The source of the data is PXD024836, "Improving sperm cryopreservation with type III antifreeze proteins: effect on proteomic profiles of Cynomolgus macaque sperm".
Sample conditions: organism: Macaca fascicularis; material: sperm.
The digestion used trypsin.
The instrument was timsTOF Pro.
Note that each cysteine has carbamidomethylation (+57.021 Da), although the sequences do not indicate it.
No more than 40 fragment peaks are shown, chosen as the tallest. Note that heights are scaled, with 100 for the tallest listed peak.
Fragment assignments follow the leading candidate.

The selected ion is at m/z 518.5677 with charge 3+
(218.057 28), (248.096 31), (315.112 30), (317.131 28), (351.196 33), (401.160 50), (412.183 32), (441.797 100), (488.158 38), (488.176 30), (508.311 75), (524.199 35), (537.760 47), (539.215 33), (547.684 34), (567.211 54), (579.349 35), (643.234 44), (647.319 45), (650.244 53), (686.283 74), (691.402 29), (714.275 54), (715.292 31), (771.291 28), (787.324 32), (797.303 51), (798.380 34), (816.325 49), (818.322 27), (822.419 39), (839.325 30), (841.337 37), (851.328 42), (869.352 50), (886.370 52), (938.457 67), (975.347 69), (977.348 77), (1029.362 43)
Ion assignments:
508.311 → y4
975.347 → b8
714.275 → b6-H2O
537.760 → y9 2+
1029.362 → b9-NH3
822.419 → y7
579.349 → y5
315.112 → b3-H2O
488.176 → b8 2+
Peptide call: CTAFHDNEATFLK
Certainty: 0.65
Runners-up: other (prob. 0.35)
Observed mass: 1552.681 Da